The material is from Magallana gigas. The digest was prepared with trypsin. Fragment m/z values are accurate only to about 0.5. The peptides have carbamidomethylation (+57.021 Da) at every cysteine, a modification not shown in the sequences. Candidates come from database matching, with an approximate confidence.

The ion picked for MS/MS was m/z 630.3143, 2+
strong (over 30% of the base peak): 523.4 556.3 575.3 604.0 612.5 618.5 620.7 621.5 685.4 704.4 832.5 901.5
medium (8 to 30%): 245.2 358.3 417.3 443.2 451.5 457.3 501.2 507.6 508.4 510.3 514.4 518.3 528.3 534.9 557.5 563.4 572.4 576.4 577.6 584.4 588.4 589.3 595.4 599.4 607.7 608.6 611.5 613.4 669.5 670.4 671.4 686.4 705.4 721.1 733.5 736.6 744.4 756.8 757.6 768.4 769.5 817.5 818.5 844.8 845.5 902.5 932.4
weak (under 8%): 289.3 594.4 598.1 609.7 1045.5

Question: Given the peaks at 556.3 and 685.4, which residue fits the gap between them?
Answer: That is a gap of 129.1, so it matches glutamate (E) (residue mass 129.0).

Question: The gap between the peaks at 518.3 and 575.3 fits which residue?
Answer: The step is 57.0; glycine (G) has residue mass 57.0 and matches it.

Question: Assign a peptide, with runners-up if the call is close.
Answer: VDLDIEGTQNR
Posterior probability: 0.99

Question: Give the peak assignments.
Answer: y2 at 289.3, y3 at 417.3, b4 at 443.2, y4 at 518.3, y9^2 at 523.4, a5 at 528.3, b5 at 556.3, b5 13C at 557.5, y5 at 575.3, y5 13C at 576.4, precursor-H2O^2 at 621.5, b6 at 685.4, y6 at 704.4, y6 13C at 705.4, y7 at 817.5, y7 13C at 818.5, y8 at 932.4, y9 at 1045.5

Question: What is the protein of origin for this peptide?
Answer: Amine oxidase (A0A8W8I186), residues 587 to 597 (other genes whose proteins hold it: 2).

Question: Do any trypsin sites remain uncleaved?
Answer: Zero missed sites.